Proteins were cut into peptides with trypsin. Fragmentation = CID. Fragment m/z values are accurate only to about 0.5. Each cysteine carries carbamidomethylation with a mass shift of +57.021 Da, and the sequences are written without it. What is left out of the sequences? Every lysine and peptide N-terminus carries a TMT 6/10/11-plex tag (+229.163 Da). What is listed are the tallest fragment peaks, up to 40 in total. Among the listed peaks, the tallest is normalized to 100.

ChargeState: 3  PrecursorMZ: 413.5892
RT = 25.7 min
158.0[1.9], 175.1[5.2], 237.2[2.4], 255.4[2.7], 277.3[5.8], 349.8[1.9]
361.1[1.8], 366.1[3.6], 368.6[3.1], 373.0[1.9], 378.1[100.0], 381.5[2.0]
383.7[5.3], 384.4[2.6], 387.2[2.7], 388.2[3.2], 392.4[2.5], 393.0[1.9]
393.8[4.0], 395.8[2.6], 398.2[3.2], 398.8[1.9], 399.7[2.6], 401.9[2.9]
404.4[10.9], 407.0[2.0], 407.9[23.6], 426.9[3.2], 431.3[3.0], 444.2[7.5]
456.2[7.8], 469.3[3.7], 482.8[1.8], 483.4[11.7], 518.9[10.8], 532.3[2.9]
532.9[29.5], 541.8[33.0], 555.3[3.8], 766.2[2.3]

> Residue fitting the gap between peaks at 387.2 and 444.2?
The difference is 57.0, which corresponds to glycine (G), residue mass 57.0.

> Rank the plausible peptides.
1) SRPPQGLVR - high, 99%

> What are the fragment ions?
y1 = 175.1, b2^2+ = 237.2, y7^2+ = 383.7, y3 = 387.2, b5^2+ = 398.2, precursor-H2O^3+ = 407.9, b6^2+ = 426.9, y4 = 444.2, b2-NH3 = 456.2, b7^2+ = 483.4, b8^2+ = 532.9

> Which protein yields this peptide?
Mannosyl-oligosaccharide glucosidase (Mogs, Q80UM7), residues 663 to 671.

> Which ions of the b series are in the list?
b2, b5, b6, b7 and b8.

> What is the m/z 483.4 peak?
The peak at m/z 483.4 is the ion b7^2+, which here means the first 7 residues (SRPPQGL), charge 2+.